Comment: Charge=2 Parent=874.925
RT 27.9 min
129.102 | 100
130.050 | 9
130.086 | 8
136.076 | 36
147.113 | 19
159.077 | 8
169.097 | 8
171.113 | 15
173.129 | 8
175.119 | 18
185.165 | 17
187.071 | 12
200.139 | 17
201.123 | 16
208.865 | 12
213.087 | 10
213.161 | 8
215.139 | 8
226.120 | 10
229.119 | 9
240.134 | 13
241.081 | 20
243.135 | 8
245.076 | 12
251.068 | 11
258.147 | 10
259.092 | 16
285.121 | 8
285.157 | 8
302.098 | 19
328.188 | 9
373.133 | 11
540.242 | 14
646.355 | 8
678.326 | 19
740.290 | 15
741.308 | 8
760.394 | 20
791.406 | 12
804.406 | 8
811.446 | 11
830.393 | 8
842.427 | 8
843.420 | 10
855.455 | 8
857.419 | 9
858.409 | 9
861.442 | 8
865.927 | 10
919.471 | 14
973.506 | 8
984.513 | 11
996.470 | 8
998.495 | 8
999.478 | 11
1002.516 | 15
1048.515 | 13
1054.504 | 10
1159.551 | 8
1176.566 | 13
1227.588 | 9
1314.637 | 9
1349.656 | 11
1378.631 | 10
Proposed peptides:
1. LGLSSDQEQLNEM[Oxidation]IR (95%)
Mods: oxidation on M13 | Formula: C71H121N21O28S | Calculated mass: 1747.8411 Da | Explained intensity: 20% | Measured neutral mass: 1747.835 Da | Order not fixed by the main ion series: L1-G2, L3-S4, S5-D6, N11-E12, M13-I14
What each peak is: 171.113 [b2], 175.119 [y1], 678.326 [y5], 791.406 [y6], 830.393 [b8], 865.927 [prec-H2O^2], 919.471 [y7], 984.513 [y8-CH4SO], 1048.515 [y8], 1054.504 [b10-NH3], 1159.551 [y9-NH3], 1176.566 [y9], 1314.637 [b12], 1378.631 [y11]

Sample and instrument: The sample was taken from Pocillopora acuta. Conditions of this sample: material: whole larvae (pool of 10); time: planula larva. The proteins were cleaved with trypsin. Acquisition: HCD on Q Exactive HF.